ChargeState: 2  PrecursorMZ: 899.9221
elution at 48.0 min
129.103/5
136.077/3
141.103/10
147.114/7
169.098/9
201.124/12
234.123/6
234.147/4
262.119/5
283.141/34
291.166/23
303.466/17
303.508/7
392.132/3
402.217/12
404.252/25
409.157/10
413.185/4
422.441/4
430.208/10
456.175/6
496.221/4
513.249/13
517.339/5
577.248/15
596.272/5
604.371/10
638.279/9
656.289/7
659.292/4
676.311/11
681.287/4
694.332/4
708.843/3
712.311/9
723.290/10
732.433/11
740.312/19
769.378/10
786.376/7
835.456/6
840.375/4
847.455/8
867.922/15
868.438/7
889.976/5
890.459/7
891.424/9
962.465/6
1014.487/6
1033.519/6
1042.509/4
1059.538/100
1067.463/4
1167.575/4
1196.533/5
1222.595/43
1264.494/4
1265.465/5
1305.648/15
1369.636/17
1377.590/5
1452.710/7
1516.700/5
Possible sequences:
  PANFM(ox)YPDDQSIIGSK | very strong, 99%
Error: +2.9 ppm
Intensity explained: 78%
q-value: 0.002
Protein: ATP-dependent DNA helicase 2 subunit 1 (Irbp, Q23976)
Location: 375-390
Protein's organism: Drosophila melanogaster
Residues whose order the peaks leave open: P1-A2
What each peak is: 129.103 -> y1-H2O, 136.077 -> Imm-Y, 141.103 -> a2, 147.114 -> y1, 169.098 -> b2, 201.124 -> int(SI), 234.123 -> int(NF-CO), 234.147 -> y2, 262.119 -> int(NF), 283.141 -> b3, 291.166 -> y3, 402.217 -> a4, 404.252 -> y4, 409.157 -> int(NFM(ox)), 413.185 -> b4-NH3, 430.208 -> b4, 456.175 -> int(PDDQ), 513.249 -> b5-CH4SO, 517.339 -> y5, 577.248 -> b5, 604.371 -> y6, 656.289 -> int(PDDQSI), 676.311 -> y12-H2O(2+), 712.311 -> a6, 723.290 -> b6-NH3, 732.433 -> y7, 740.312 -> b6, 847.455 -> y8, 867.922 -> prec-CH4SO(2+), 891.424 -> prec-NH3(2+), 962.465 -> y9, 1042.509 -> y10-NH3, 1059.538 -> y10, 1222.595 -> y11, 1264.494 -> b11-H2O, 1265.465 -> b11-NH3, 1369.636 -> y12, 1377.590 -> b12-H2O, 1452.710 -> y13-CH4SO, 1516.700 -> y13

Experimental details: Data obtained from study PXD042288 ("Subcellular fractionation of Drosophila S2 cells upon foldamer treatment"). Species of origin: Drosophila melanogaster. Conditions of this sample: material: cultured cells; medium: Schneider's Drosophila medium; time: 48 h. Cleaved with trypsin. Instrument: Q Exactive HF, HCD.